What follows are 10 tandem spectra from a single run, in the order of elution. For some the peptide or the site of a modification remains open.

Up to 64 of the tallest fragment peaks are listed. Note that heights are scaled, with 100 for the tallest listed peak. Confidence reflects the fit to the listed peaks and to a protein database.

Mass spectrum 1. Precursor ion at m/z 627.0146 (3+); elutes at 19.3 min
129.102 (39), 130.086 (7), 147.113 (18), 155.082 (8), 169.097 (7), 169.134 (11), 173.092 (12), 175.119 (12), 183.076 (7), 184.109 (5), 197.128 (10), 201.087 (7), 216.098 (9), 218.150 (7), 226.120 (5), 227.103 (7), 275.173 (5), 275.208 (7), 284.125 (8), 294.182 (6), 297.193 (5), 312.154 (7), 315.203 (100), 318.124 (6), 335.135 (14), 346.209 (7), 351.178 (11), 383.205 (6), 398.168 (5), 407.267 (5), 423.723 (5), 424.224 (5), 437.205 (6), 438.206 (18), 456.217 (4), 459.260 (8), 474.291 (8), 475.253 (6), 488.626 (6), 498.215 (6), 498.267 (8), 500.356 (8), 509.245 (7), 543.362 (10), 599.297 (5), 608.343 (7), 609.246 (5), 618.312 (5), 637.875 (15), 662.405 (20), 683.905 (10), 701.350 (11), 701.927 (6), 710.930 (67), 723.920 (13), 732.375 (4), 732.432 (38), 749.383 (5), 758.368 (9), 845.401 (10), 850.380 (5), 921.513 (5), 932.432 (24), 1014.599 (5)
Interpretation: [+43.0058]-EATNPPVIQEEKPKKK - 75%; else EATNPPVIQEEK[+43.0058]PKKK - 10%
The peaks do not settle the modification site.
Peak identities, taking the likeliest candidate: y_1-H2O = 129.102 | y_1-NH3 = 130.086 | y_1 = 147.113 | a_2 = 216.098 | y_2 = 275.208 | y_4 = 500.356 | y_11++ = 662.405 | y_12-H2O++ = 701.927 | y_12++ = 710.930 | y_8 = 1014.599

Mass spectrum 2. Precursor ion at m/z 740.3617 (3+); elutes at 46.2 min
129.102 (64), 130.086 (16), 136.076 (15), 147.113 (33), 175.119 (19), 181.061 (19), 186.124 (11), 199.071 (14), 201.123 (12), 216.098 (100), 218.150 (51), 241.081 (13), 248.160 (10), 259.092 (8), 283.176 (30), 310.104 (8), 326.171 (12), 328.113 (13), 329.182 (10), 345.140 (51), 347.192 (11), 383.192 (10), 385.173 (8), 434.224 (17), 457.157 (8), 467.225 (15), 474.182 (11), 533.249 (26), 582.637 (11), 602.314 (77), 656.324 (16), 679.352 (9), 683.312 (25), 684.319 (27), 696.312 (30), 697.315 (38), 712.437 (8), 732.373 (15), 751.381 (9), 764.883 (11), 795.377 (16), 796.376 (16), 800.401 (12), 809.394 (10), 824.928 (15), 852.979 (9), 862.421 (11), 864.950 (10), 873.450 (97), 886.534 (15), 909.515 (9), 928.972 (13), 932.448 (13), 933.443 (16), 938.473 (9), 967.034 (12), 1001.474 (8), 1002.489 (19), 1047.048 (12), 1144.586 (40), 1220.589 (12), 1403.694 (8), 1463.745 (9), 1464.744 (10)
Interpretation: SQEEPGKGSFWRIDPASEAK - 99%
Calculated monoisotopic mass: 2218.0655 Da; Backbone bonds with an ion: 10 of 19
Peak identities: y_1-H2O = 129.102 | y_1-NH3 = 130.086 | y_1 = 147.113 | int(GK) = 186.124 | b_2-NH3 = 199.071 | y_2-NH3 = 201.123 | b_2 = 216.098 | y_2 = 218.150 | int(EE-H2O) = 241.081 | int(EE) = 259.092 | int(PGK) = 283.176 | int(IDP) = 326.171 | b_3-NH3 = 328.113 | y_3-H2O = 329.182 | b_3 = 345.140 | y_3 = 347.192 | int(PASE) = 385.173 | y_4 = 434.224 | b_4-NH3 = 457.157 | b_4 = 474.182 | y_6 = 602.314 | y_13++ = 732.373 | b_14++ = 809.394 | y_15++ = 824.928 | y_16++ = 873.450 | y_17-H2O++ = 928.972 | b_18++ = 1001.474 | y_18++ = 1002.489

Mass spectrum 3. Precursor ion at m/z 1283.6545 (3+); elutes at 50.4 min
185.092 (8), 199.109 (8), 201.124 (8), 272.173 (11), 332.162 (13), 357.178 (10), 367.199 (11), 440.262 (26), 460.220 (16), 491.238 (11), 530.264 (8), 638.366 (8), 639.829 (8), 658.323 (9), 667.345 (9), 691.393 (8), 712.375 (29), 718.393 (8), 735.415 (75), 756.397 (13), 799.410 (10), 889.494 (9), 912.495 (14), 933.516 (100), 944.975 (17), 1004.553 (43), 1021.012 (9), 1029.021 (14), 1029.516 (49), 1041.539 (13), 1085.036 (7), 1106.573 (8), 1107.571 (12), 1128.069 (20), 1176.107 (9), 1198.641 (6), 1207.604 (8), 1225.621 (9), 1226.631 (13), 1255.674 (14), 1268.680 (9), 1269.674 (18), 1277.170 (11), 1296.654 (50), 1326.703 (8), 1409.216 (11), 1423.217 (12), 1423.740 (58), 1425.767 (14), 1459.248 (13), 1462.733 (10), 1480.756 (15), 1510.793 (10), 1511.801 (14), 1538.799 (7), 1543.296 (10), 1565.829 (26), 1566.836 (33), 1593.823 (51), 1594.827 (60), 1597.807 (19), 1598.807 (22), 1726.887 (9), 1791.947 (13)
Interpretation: DLQQSIAREPSAPSIPTPAYQSSPAGGHAPTPPTPAPR via the M+1 peak - 90%
Calculated monoisotopic mass: 3846.9289 Da; Backbone bonds with an ion: 22 of 37
Peak identities: int(PS) = 185.092 | int(PT) = 199.109 | a_2 = 201.124 | y_2 = 272.173 | int(PAY) = 332.162 | b_3 = 357.178 | int(PTPA) = 367.199 | y_4 = 440.262 | int(PAYQ) = 460.220 | int(PAGGHA) = 491.238 | int(PTPAY) = 530.264 | y_6 = 638.366 | b_12-H2O++ = 639.829 | int(PTPAYQ) = 658.323 | b_6-H2O = 667.345 | y_15++ = 712.375 | y_7-NH3 = 718.393 | y_7 = 735.415 | b_7 = 756.397 | y_17++ = 799.410 | b_8 = 912.495 | y_9 = 933.516 | b_18++ = 944.975 | y_10 = 1004.553 | y_21++ = 1029.021 | y_21++ 13C = 1029.516 | b_9 = 1041.539 | y_23++ = 1128.069 | y_24-NH3++ = 1176.107 | y_12 = 1198.641 | b_11-H2O = 1207.604 | b_11 = 1225.621 | b_11 13C = 1226.631 | y_13 = 1255.674 | b_12 = 1296.654 | y_14 = 1326.703 | y_15 = 1423.740 | b_14-H2O = 1462.733 | b_14 = 1480.756 | y_16 = 1510.793 | y_16 13C = 1511.801 | a_15 = 1565.829 | a_15 13C = 1566.836 | b_15 = 1593.823 | b_15 13C = 1594.827 | y_17 = 1597.807 | y_17 13C = 1598.807 | b_17 = 1791.947

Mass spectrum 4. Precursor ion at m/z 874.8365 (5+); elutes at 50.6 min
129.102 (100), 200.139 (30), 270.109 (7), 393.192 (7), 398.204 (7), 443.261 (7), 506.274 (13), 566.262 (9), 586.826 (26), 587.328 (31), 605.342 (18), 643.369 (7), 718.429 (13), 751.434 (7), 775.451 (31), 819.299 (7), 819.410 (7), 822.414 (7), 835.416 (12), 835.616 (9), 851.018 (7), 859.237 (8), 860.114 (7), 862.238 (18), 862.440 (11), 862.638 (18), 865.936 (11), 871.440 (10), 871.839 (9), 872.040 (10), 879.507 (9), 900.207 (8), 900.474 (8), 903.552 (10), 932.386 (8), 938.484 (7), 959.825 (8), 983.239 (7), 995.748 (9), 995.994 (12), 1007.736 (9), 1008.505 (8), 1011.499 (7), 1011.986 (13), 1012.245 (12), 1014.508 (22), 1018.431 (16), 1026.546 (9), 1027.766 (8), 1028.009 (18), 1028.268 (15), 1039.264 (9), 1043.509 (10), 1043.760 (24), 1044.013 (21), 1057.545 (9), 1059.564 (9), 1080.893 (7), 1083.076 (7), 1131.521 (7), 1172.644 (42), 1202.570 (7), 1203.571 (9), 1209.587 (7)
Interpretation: AKKDDTDDEIAKYDGKWEVEEM[+15.9949]KESKLPGDKGLVLMSR - 90%
Calculated monoisotopic mass: 4369.1458 Da; Backbone bonds with an ion: 15 of 37
Peak identities: b_2 = 200.139 | int(PGD) = 270.109 | y_3 = 393.192 | int(PGDK) = 398.204 | b_4 = 443.261 | y_4 = 506.274 | b_10++ = 566.262 | y_11++ = 586.826 | y_5-H2O = 587.328 | y_5 = 605.342 | y_12++ = 643.369 | y_6 = 718.429 | y_7 = 775.451 | precursor-NH3^5 = 871.440 | y_16++ = 879.507 | y_8 = 903.552 | y_25+++ = 959.825 | b_9 = 1018.431 | b_10 = 1131.521 | y_11 = 1172.644 | b_11 = 1202.570 | b_11 13C = 1203.571

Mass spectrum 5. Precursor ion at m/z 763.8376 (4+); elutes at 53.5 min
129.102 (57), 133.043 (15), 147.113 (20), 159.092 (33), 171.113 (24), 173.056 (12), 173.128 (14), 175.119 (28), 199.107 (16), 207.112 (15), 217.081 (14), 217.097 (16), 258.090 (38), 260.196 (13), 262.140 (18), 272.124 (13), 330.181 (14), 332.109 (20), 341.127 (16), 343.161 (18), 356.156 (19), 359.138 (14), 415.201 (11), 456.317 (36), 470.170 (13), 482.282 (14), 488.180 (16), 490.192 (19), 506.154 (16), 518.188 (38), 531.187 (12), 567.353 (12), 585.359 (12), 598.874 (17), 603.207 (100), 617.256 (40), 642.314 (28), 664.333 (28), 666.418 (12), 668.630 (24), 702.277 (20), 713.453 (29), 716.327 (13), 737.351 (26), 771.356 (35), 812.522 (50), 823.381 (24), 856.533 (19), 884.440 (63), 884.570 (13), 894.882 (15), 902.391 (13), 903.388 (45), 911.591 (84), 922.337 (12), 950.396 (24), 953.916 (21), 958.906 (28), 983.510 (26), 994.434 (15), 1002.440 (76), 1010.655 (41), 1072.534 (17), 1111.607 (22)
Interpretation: FSLPC[+57.0215]TEDVPTC[+57.0215]GDSC[+57.0215]DKVLEC[+57.0215]GIHR - 99%
Calculated monoisotopic mass: 3051.3195 Da; Backbone bonds with an ion: 14 of 25
Peak identities: imm(C(cam)) = 133.043 | y_1 = 175.119 | a_2 = 207.112 | b_2-H2O = 217.097 | b_3-H2O = 330.181 | int(PC[+57.0215]T-H2O) = 341.127 | int(PC[+57.0215]T) = 359.138 | y_4 = 482.282 | int(PC[+57.0215]TE) = 488.180 | int(C[+57.0215]TED) = 506.154 | int(PTC[+57.0215]GD) = 531.187 | int(PC[+57.0215]TED) = 603.207 | y_5 = 642.314 | y_17+++ = 668.630 | int(PC[+57.0215]TEDV) = 702.277 | y_12++ = 737.351 | y_6 = 771.356 | y_14++ = 823.381 | y_7 = 884.440 | y_15-NH3++ = 894.882 | y_23+++ = 902.391 | y_15++ = 903.388 | b_8 = 950.396 | y_16++ = 953.916 | y_8 = 983.510 | y_17++ = 1002.440 | y_9 = 1111.607
Likely interfering peptide: DTDWVVVKEPVIK, 2+, precursor 764.42. Ions: y_1 = 147.113 | b_2 = 217.081 | y_2 = 260.196 | b_3 = 332.109 | y_4 = 456.317 | b_4 = 518.188 | y_5 = 585.359 | b_5 = 617.256 | y_6 = 713.453 | b_6 = 716.327 | y_7 = 812.522 | y_8 = 911.591 | y_9 = 1010.655 | b_9 = 1072.534

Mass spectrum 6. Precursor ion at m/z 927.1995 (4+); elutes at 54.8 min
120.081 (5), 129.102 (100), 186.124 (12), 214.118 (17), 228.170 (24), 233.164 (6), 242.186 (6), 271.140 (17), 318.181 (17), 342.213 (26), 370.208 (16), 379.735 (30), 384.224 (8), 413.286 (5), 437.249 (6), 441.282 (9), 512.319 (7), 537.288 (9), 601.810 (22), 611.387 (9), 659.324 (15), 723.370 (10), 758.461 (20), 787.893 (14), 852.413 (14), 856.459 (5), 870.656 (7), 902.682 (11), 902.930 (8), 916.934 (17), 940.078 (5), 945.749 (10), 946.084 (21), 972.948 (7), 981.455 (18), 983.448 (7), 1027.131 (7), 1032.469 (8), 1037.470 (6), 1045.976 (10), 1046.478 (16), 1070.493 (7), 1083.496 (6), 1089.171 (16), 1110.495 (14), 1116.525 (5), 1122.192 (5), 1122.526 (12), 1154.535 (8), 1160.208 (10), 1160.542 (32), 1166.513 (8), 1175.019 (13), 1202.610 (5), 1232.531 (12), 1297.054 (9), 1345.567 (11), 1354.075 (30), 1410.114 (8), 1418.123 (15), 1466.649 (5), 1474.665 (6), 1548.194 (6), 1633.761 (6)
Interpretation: VKNVGIFLKNEDEEEEEEEKDEAEDLLGRGSR - 99%
Calculated monoisotopic mass: 3704.7653 Da; Backbone bonds with an ion: 22 of 31
Peak identities: imm(F) = 120.081 | int(NV-CO) = 186.124 | int(NV) = 214.118 | b_2 = 228.170 | int(LK) = 242.186 | int(NVG) = 271.140 | int(GIF) = 318.181 | b_3 = 342.213 | b_7++ = 379.735 | int(NVGI) = 384.224 | a_4 = 413.286 | y_8++ = 437.249 | b_4 = 441.282 | y_10++ = 537.288 | y_11++ = 601.810 | b_6 = 611.387 | y_12++ = 659.324 | y_13++ = 723.370 | b_7 = 758.461 | y_14++ = 787.893 | y_15++ = 852.413 | y_8-NH3 = 856.459 | y_16++ = 916.934 | y_24+++ = 945.749 | y_24+++ 13C = 946.084 | y_17-NH3++ = 972.948 | y_17++ = 981.455 | b_25+++ = 983.448 | y_26+++ = 1032.469 | y_18-NH3++ = 1037.470 | y_18++ = 1045.976 | y_18++ 13C = 1046.478 | y_28+++ = 1089.171 | y_19++ = 1110.495 | y_29+++ = 1122.192 | y_29+++ 13C = 1122.526 | y_30+++ = 1160.208 | y_30+++ 13C = 1160.542 | y_20-NH3++ = 1166.513 | y_20++ = 1175.019 | y_11 = 1202.610 | y_21++ = 1232.531 | y_22++ = 1297.054 | y_23-NH3++ = 1345.567 | y_23++ = 1354.075 | y_24++ = 1418.123 | b_25++ = 1474.665 | y_26++ = 1548.194

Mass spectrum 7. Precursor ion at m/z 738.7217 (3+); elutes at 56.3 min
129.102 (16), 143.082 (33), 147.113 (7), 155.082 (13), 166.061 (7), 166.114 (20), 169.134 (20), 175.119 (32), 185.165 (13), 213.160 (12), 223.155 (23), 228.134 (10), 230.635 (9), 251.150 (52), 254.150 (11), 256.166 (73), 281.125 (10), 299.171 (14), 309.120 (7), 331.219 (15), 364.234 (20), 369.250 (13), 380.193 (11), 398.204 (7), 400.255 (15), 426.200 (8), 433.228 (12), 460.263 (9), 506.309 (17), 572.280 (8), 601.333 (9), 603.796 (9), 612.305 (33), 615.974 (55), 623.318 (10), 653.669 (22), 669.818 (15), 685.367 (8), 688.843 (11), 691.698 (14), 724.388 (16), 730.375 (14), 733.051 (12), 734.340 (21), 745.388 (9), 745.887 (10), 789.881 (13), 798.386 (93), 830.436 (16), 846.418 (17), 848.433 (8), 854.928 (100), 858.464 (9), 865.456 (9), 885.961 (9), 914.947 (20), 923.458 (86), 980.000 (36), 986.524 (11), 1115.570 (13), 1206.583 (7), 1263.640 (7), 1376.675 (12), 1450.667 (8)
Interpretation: [+43.0058]-VILHLKEDQTEYLEERR - 99%
Calculated monoisotopic mass: 2213.1440 Da; Backbone bonds with an ion: 12 of 16
Peak identities: b_1 = 143.082 | y_2++ = 166.114 | y_1 = 175.119 | int(LH-CO) = 223.155 | y_3++ = 230.635 | int(LH) = 251.150 | b_2 = 256.166 | y_2 = 331.219 | int(ILH) = 364.234 | b_3 = 369.250 | y_6++ = 433.228 | y_3 = 460.263 | b_4 = 506.309 | y_4-NH3 = 572.280 | y_9-NH3++ = 603.796 | y_9++ = 612.305 | y_14+++ = 615.974 | y_15+++ = 653.669 | y_10++ = 669.818 | y_5-NH3 = 685.367 | precursor-NH3+++ = 733.051 | y_11++ = 734.340 | y_12-NH3++ = 789.881 | y_12++ = 798.386 | y_13-NH3++ = 846.418 | y_6-NH3 = 848.433 | y_13++ = 854.928 | y_6 = 865.456 | y_14-NH3++ = 914.947 | y_14++ = 923.458 | y_15++ = 980.000 | y_9-NH3 = 1206.583

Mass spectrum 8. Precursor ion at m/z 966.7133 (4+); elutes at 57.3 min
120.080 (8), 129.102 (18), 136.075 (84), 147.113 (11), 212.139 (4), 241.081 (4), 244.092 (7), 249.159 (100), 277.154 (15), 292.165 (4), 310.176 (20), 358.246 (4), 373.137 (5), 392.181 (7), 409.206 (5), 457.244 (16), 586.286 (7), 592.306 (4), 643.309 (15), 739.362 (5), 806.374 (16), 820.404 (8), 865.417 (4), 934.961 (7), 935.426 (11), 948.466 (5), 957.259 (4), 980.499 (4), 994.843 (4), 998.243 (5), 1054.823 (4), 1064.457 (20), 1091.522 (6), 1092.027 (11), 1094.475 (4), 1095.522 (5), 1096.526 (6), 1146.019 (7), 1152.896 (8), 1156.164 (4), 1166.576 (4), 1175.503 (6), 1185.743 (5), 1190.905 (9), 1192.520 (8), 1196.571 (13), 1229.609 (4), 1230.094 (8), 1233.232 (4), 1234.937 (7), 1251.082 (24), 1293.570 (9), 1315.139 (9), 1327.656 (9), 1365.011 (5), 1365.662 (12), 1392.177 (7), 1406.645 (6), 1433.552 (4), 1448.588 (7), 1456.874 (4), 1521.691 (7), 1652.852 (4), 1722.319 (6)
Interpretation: YIDQEELN[+0.9840]KTKPIWTRNPDDITQEEYGEFYK - 55%; else YIDQ[+0.9840]EELNKTKPIWTRNPDDITQEEYGEFYK - 40%
The peaks do not settle the modification site.
Peak identities, taking the likeliest candidate: imm(F) = 120.080 | y_1-H2O = 129.102 | imm(Y) = 136.075 | y_1 = 147.113 | int(DQ) = 244.092 | a_2 = 249.159 | b_2 = 277.154 | y_2-H2O = 292.165 | y_2 = 310.176 | int(KTK) = 358.246 | int(DQE) = 373.137 | b_3 = 392.181 | y_3 = 457.244 | y_4 = 586.286 | y_5 = 643.309 | y_6 = 806.374 | y_7 = 935.426 | y_8 = 1064.457 | y_18++ = 1146.019 | y_9-NH3 = 1175.503 | y_9 = 1192.520 | y_29+++ = 1196.571 | b_20++ = 1229.609 | y_20++ = 1251.082 | y_10 = 1293.570 | y_21++ = 1315.139 | b_22-H2O++ = 1327.656 | y_22++ = 1365.662 | b_23-NH3++ = 1392.177 | y_11 = 1406.645 | y_12 = 1521.691

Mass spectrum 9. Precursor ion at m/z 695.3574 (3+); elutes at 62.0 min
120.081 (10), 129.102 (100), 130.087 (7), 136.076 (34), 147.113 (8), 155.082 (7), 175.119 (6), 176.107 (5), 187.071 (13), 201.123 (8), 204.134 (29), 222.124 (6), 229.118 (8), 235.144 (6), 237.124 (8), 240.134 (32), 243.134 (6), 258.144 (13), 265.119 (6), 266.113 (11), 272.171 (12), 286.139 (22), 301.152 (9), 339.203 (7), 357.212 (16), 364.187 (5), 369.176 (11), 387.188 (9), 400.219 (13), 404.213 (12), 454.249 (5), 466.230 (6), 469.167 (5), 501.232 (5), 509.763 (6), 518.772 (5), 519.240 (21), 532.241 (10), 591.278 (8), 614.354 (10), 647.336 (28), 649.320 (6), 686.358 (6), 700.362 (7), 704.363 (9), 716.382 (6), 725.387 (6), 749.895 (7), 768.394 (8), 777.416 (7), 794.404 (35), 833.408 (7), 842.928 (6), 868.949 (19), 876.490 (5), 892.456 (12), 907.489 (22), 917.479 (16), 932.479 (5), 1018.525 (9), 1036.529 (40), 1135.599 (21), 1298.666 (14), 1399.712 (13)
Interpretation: [+43.0058]-EKVGEVTYVELFKDAEGK - 99%
Calculated monoisotopic mass: 2083.0474 Da; Backbone bonds with an ion: 14 of 17
Peak identities: imm(F) = 120.081 | y_1-H2O = 129.102 | y_1-NH3 = 130.087 | imm(Y) = 136.076 | y_1 = 147.113 | int(GE) = 187.071 | int(VT) = 201.123 | y_2 = 204.134 | int(EV) = 229.118 | int(TY-CO) = 237.124 | int(EL) = 243.134 | int(TY) = 265.119 | int(VGE) = 286.139 | b_2 = 301.152 | int(VTY) = 364.187 | y_4-NH3 = 387.188 | b_3 = 400.219 | y_4 = 404.213 | y_8++ = 454.249 | b_8-H2O++ = 466.230 | y_5-H2O = 501.232 | y_9-H2O++ = 509.763 | y_9++ = 518.772 | y_5 = 519.240 | y_6 = 647.336 | y_12++ = 700.362 | y_13++ = 749.895 | b_7-H2O = 768.394 | y_7 = 794.404 | y_15++ = 842.928 | y_16++ = 892.456 | y_8 = 907.489 | y_9-H2O = 1018.525 | y_9 = 1036.529 | y_10 = 1135.599 | y_11 = 1298.666 | y_12 = 1399.712

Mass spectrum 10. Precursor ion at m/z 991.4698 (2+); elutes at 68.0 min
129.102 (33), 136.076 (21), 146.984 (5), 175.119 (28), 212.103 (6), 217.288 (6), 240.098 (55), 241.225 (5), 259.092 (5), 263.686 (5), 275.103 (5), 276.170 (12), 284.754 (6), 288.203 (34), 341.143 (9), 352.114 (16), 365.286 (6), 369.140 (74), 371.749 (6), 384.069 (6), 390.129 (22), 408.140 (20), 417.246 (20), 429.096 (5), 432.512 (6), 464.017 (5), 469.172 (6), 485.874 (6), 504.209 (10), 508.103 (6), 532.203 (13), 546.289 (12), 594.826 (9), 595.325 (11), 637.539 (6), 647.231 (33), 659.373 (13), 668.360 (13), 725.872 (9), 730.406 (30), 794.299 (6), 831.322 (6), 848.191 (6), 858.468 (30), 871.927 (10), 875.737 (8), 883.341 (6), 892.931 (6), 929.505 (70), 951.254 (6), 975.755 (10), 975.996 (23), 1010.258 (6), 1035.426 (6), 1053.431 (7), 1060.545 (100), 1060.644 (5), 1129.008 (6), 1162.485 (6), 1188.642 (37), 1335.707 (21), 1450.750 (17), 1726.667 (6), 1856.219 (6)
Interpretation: [-17.0265]-QQEYDFKMAQALEELR - 99%
Calculated monoisotopic mass: 1980.9251 Da; Backbone bonds with an ion: 14 of 15
Peak identities: imm(Y) = 136.076 | y_1 = 175.119 | a_2 = 212.103 | b_2 = 240.098 | int(EE) = 259.092 | int(FK) = 276.170 | y_2 = 288.203 | a_3 = 341.143 | b_3-NH3 = 352.114 | b_3 = 369.140 | int(EYD-H2O) = 390.129 | int(EYD) = 408.140 | y_3 = 417.246 | a_4 = 504.209 | b_4 = 532.203 | y_4 = 546.289 | y_10++ = 594.826 | y_10++ 13C = 595.325 | b_5 = 647.231 | y_5 = 659.373 | y_11++ = 668.360 | y_12++ = 725.872 | y_6 = 730.406 | b_6 = 794.299 | y_7 = 858.468 | y_14++ = 871.927 | y_8 = 929.505 | b_8-H2O = 1035.426 | b_8 = 1053.431 | y_9 = 1060.545 | y_10 = 1188.642 | y_11 = 1335.707

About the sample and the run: Species of origin: Homo sapiens. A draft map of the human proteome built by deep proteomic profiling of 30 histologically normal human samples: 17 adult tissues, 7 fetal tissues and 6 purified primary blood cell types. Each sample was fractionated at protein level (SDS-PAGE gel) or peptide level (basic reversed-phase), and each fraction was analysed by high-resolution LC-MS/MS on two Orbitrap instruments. Sample details: clinical group: histologically normal; time: fetal; material: ovary; extract: basic reversed-phase peptide fractionation; method: basic reversed-phase fractionation, LTQ Orbitrap Elite; fraction: 09. Digestion of the proteins employed trypsin. The experiment used HCD for fragmentation.